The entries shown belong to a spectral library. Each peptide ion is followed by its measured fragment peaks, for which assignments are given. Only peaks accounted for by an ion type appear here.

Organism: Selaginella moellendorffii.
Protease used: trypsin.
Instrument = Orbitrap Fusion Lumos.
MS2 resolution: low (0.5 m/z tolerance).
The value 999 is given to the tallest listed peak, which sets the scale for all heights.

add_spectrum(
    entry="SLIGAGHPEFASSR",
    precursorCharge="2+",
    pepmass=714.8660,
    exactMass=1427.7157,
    mz_array=np.array([442.4,481.5,558.5,567.4,568.5,608.5,615.1,618.5,619.5,636.5,637.5,696.6,706.2,793.6,794.6,862.6,930.7,931.7,987.7,988.8,1058.7,1059.7,1080.8,1115.8,1116.8]),
    intensity_array=np.array([32,51,363,88,27,166,509,80,36,299,93,123,380,999,304,59,158,58,354,88,61,38,40,208,95]),
    label=["b5","b6-H2O","y11(2+)","y5","y5 iso1","a7","y12(2+)","b7-H2O","b7-H2O iso1","b7","b7 iso1","y6","prec-H2O(2+)","y7","y7 iso1","b9","y8","y8 iso1","y9","y9 iso1","y10","y10 iso1","b11","y11","y11 iso1"]
)
Posterior probability: 0.99

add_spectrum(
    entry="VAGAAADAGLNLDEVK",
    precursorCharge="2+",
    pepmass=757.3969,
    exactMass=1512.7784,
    mz_array=np.array([556.5,627.6,672.5,684.6,717.6,718.6,748.7,797.7,830.7,887.7,888.7,958.7,959.8,1024.9,1073.8,1074.7,1144.8,1145.9,1215.9,1216.9,1368.0]),
    intensity_array=np.array([223,507,196,183,524,236,999,228,235,924,407,588,262,163,832,394,760,228,444,175,271]),
    label=["b7","b8","y14(2+)","b9","y6","y6 iso1","prec-H2O(2+)","b10","y7","y8","y8 iso1","y9","y9 iso1","b12","y10","y10 iso1","y11","y11 iso1","y12","y12 iso1","b15"]
)
Posterior probability: 0.99

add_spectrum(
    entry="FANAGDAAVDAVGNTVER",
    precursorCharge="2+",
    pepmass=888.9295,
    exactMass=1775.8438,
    mz_array=np.array([618.5,675.6,676.5,774.6,827.6,845.5,846.6,960.7,961.8,1059.7,1102.7,1103.9,1130.9,1374.0,1374.9]),
    intensity_array=np.array([239,923,199,422,212,999,250,800,370,748,344,205,319,266,205]),
    label=["y5","y6","y6 iso1","y7","y8-H2O","y8","y8 iso1","y9","y9 iso1","y10","b12","b12 iso1","y11","y14","y14 iso1"]
)
Posterior probability: 0.99

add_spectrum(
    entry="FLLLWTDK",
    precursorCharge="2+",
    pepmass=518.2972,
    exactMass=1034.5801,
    mz_array=np.array([233.2,261.2,363.2,374.3,375.3,487.5,488.4,509.6,549.4,550.4,662.5,663.5,673.6,774.6,775.6,776.6,888.8]),
    intensity_array=np.array([173,183,35,126,19,70,21,102,183,52,326,92,33,21,999,404,37]),
    label=["a2","b2","y3","b3","b3 iso1","b4","b4 iso1","prec-H2O(2+)","y4","y4 iso1","y5","y5 iso1","b5","b6","y6","y6 iso1","y7"]
)
Posterior probability: 0.99